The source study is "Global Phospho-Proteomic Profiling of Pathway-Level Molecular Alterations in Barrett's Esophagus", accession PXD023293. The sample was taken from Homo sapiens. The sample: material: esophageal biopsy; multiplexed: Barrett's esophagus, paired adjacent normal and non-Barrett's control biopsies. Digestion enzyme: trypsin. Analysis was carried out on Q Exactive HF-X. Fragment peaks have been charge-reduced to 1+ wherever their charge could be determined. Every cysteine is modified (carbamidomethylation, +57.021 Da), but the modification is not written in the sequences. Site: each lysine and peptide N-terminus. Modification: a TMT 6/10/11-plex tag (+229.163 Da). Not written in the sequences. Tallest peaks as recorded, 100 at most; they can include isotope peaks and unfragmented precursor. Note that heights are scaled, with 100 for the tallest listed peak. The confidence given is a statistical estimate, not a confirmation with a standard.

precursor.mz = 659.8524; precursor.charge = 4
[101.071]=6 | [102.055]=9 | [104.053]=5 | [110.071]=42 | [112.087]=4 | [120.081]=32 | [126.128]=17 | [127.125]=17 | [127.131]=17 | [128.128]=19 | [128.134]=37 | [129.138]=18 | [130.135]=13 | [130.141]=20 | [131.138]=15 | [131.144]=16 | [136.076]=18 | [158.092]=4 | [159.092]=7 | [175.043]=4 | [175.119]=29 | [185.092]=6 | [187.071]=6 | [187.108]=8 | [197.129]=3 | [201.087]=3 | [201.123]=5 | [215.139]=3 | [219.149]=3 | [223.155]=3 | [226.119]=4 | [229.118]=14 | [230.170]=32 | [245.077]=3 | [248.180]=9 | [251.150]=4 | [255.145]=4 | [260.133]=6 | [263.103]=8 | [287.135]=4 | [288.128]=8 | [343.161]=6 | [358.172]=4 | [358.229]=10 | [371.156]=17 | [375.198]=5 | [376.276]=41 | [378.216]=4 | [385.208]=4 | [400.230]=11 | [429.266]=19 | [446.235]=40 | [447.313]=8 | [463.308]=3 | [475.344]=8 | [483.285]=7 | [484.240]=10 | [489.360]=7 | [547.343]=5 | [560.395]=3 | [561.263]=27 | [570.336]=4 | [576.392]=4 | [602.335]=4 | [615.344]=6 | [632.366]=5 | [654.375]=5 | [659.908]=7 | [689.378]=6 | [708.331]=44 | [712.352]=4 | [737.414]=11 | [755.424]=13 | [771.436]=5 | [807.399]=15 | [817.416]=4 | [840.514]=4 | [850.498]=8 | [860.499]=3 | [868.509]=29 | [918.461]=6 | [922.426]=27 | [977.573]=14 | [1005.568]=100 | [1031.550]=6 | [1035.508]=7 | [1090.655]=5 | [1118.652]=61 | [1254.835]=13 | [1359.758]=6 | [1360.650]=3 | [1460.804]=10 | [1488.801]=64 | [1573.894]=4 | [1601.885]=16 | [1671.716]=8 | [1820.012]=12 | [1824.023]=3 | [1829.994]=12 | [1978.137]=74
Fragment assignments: 175.119 y(1) +R; 375.198 y(3) +AE; 446.235 y(4) +A; 561.263 y(5) +D; 708.331 y(6) +F; 807.399 y(7) +V; 922.426 y(8) +D; 1035.508 y(9) +L; 358.229 b(1) +Q; 429.266 b(2) +A; 654.375 b(4) +PQ; 755.424 b(5) +T; 868.509 b(6) +I; 1005.568 b(7) +H; 1118.652 b(8) +L; 1359.758 b(11) +PSG; 1488.801 b(12) +E; 1601.885 b(13) +I; 1829.994 b(15) +LD; 158.092 y(1)-NH3; 287.135 y(2)-NH3; 358.172 y(3)-NH3; 737.414 b(5)-H2O; 850.498 b(6)-H2O; 840.514 a(6); 977.573 a(7); 1090.655 a(8); 1460.804 a(12); 1573.894 a(13); 185.092 int PS; 187.071 int GE; 197.129 int TI-H2O; 201.087 int AE; 201.123 int LD-CO; 215.139 int TI; 223.155 int IH-CO; 226.119 int PQ; 229.118 int LD; 251.150 int IH; 263.103 int FD; 371.156 int PSGE; 484.240 int PSGEI; 101.071 imm. Q; 102.055 imm. E; 110.071 imm. H; 112.087 imm. R-NH3; 120.081 imm. F; 230.170 tag ion; 126.128 reporter; 127.125 reporter; 127.131 reporter; 128.128 reporter; 128.134 reporter; 129.138 reporter; 130.135 reporter; 130.141 reporter; 131.138 reporter; 131.144 reporter
Potential peptides:
1. QAPQTIHLPSGEILDVFDAAER [99%]
PTMs: only the fixed ones | Formula: C114[13C]4H187N30[15N]O37 | Calculated mass: 2635.3809 Da | Error: -0.1 ppm | Explained intensity: 73% | Bond coverage: 17 of 21 | Protein's organism: Homo sapiens | Residues the ladder does not order: P3-Q4, P9-G11, A20-E21